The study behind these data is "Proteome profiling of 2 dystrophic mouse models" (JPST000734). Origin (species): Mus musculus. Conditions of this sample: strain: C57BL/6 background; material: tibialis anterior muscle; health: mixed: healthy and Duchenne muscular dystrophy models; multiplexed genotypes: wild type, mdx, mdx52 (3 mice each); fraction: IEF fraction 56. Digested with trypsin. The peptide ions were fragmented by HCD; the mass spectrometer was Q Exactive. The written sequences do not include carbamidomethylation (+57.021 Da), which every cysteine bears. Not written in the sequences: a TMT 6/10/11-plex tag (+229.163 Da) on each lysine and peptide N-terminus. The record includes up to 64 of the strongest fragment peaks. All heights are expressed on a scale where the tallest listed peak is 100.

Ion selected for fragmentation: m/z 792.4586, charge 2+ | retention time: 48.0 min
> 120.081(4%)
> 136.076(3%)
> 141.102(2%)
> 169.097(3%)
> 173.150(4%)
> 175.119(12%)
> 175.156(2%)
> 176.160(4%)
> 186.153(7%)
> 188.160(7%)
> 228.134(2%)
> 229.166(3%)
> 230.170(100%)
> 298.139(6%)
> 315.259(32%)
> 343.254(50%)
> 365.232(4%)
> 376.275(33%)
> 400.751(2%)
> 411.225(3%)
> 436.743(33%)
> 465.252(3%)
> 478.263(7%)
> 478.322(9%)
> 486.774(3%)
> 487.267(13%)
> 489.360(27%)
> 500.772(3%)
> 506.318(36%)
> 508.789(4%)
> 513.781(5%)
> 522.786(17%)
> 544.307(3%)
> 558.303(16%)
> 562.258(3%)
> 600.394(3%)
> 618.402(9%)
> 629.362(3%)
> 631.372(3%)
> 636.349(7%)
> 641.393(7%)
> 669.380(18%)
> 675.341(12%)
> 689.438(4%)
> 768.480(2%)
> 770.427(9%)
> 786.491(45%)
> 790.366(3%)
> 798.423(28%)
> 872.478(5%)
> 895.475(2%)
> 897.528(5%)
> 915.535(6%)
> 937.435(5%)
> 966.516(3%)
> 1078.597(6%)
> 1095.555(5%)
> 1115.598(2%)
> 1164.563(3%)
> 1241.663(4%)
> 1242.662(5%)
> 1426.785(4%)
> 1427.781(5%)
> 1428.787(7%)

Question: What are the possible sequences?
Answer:
* LYYEPAELK - 0.99

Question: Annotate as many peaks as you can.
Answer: [(376.275, "y1"), (489.360, "y2"), (618.402, "y3"), (689.438, "y4"), (786.491, "y5"), (915.535, "y6"), (1078.597, "y7"), (1241.663, "y8"), (343.254, "b1"), (506.318, "b2"), (669.380, "b3"), (798.423, "b4"), (895.475, "b5"), (966.516, "b6"), (1095.555, "b7"), (600.394, "y3-H2O"), (768.480, "y5-H2O"), (897.528, "y6-H2O"), (315.259, "a1"), (478.322, "a2"), (770.427, "a4"), (141.102, "PA-CO internal"), (169.097, "PA internal"), (298.139, "EPA internal"), (411.225, "PAEL internal"), (136.076, "imm Y"), (230.170, "tag ion"), (1242.662, "y8 M+1")]